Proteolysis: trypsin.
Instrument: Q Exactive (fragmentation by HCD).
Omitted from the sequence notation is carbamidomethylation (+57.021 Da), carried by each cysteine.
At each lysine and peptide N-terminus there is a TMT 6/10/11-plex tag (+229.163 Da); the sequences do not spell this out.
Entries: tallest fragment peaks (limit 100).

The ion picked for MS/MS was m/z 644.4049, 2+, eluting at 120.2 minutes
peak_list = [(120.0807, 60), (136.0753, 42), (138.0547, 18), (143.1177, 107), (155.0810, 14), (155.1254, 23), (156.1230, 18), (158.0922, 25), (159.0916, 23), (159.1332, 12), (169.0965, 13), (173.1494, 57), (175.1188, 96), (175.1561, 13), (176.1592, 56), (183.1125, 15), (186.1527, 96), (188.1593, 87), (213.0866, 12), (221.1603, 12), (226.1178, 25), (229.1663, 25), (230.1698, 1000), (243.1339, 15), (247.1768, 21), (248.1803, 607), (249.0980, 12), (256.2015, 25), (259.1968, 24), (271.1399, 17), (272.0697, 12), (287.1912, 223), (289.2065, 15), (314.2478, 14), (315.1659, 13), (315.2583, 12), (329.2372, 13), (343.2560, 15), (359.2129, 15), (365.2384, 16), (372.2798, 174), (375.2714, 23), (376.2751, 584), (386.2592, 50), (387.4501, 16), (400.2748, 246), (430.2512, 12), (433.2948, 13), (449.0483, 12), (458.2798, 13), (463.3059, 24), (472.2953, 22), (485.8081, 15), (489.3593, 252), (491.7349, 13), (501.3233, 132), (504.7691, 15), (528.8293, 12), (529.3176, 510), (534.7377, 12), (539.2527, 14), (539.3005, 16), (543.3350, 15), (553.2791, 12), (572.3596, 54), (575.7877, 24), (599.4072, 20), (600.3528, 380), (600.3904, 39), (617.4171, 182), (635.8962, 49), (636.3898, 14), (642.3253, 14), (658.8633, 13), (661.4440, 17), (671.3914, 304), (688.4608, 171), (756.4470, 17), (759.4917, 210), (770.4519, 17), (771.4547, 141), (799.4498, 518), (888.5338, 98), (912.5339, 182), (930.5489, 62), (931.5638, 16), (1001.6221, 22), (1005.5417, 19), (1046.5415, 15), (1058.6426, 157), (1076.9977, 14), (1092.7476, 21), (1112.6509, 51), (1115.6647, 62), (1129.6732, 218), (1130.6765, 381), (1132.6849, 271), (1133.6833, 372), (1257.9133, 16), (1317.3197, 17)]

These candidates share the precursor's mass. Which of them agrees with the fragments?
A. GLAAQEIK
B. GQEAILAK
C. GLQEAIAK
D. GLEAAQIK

Answer D: GLEAAQIK. Matched b and y ions stand at 8 for A, 4 for B, 6 for C and 14 for D.

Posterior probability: 0.99
Matched peaks: tag ion (230.1698) | y1 (376.2751) | b6 (799.4498) | b3 (529.3176) | b4 (600.3528) | b5 (671.3914) | y2 (489.3593) | b2 (400.2748) | b1 (287.1912) | y5 (759.4917) | y3 (617.4171) | b7 (912.5339) | a2 (372.2798) | y4 (688.4608) | a6 (771.4547) | a3 (501.3233) | y6 (888.5338) | a4 (572.3596) | parent-NH3++ (635.8962) | y3-NH3 (600.3904) | a1 (259.1968) | y7 (1001.6221) | y3-H2O (599.4072) | int AAQ (271.1399) | int LE (243.1339)